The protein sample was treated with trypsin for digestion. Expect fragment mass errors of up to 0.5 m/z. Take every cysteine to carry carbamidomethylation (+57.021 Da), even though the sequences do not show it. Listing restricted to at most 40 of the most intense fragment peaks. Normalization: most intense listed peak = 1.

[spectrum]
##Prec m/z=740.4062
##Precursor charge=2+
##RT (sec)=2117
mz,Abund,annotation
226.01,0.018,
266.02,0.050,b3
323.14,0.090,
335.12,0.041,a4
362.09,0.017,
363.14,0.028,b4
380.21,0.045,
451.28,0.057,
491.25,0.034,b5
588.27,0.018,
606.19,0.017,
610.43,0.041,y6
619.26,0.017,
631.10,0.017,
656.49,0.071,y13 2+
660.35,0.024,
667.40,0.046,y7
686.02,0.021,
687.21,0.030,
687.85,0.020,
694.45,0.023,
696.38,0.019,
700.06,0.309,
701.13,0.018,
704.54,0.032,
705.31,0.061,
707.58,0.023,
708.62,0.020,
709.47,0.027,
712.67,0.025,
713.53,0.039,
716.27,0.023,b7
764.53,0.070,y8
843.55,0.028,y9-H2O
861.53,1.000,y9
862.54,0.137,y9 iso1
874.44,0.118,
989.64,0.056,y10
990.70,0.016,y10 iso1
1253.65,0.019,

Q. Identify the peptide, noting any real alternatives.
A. [Gln->pyro-Glu]-QGPPQKPPGPAGPIR 99%

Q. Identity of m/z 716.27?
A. At m/z 716.27: b7, corresponding to the first 7 residues (QGPPQKP), charge 1+.

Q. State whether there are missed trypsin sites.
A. Missed sites: 0.

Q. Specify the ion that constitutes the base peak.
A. The m/z 861.53 peak is y9, meaning the last 9 residues (PPGPAGPIR), charge 1+.